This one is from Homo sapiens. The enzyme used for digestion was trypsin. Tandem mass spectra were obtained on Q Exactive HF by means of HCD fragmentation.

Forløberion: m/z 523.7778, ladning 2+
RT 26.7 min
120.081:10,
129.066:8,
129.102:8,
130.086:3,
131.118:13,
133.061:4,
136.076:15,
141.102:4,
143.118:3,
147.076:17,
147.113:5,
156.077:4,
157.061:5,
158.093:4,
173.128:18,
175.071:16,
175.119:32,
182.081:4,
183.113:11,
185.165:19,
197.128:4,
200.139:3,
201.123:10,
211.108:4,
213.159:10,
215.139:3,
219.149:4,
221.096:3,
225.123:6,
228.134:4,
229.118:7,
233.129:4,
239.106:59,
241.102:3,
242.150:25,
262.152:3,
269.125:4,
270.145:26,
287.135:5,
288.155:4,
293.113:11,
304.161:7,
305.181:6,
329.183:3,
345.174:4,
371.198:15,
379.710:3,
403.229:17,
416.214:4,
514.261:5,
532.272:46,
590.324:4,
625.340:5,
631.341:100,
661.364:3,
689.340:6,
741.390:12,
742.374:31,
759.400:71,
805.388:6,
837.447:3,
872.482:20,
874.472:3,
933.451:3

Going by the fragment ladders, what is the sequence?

The precursor, m/z 523.7778 with charge state 2+, has neutral mass 1045.541 Da.

y series (read from the C-terminus; start 19.018, water plus a proton):
y1 175.119: +156.101 = R
y2 304.161: +129.042 = E
y3 403.229: +99.068 = V
y4 532.272: +129.043 = E
y5 631.341: +99.069 = V
y6 759.400: +128.059 = Q
y7 872.482: +113.082 = L/I
From: last y ion; to: whole peptide (MH+); difference: 174.07 = maybe S + S

Start at 1.007 (a proton) and follow the b series from the N-terminus:
b2 175.071: +174.064 = maybe S + S
b3 288.155: +113.084 = L/I
b4 416.214: +128.059 = Q

Together the steps give <174.064>LQVEVER, with each open stretch written as its mass. Any L could be I.

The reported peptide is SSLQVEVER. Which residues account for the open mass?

SS weighs 174.064, for the gap of 174.064.
Whole peptide: calculated 1045.540 Da, measured 1045.541.

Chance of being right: 99%
Peaks accounted for: a(2) 147.076, b(2)-18 157.061, y(1)-17 158.093, int(SL-28) 173.128, b(2) 175.071, y(1) 175.119, int(SL-18) 183.113, int(QV-28) 200.139, int(SL) 201.123, int(VE-18) 211.108, int(QV) 228.134, int(VE) 229.118, int(LQ) 242.150, b(3)-18 270.145, y(2)-17 287.135, b(3) 288.155, y(2) 304.161, int(SLQ) 329.183, y(6)-18^2 371.198, y(3) 403.229, b(4) 416.214, y(4)-18 514.261, y(4) 532.272, y(5) 631.341, y(6)-18 741.390, y(6)-17 742.374, y(6) 759.400, y(7) 872.482